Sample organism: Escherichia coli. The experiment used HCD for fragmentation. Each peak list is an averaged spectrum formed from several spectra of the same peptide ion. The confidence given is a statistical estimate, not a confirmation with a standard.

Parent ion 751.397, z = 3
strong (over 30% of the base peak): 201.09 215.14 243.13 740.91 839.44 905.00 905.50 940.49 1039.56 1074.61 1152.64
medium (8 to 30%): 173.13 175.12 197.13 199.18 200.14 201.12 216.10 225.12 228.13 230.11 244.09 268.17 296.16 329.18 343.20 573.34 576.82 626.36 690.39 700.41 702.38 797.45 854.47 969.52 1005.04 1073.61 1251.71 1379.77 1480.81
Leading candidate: ELAETN[Deamidated]ITQVIVTHEVEVAR
How sure: 99%
Molecular formula: C97H162N26O35
Protein match: Arginine transport ATP-binding protein ArtP (artP, P0AAF6)
Location: 186-205
Labelled peaks:
215.14  a2
1152.64  y10
740.91  y13^2
940.49  y8
1039.56  y9
243.13  b2
201.09  int AE
839.44  y7
1251.71  y11
1480.81  y13
329.18  int TQV
797.45  y14^2
702.38  y6
201.12  int VT
230.11  int TQ
296.16  b3-H2O
175.12  y1
1379.77  y12
626.36  y11^2
573.34  y5
343.20  int ITQ
173.13  int VT-CO
228.13  int QV
225.12  b2-H2O
690.39  y12^2
200.14  int QV-CO
576.82  y10^2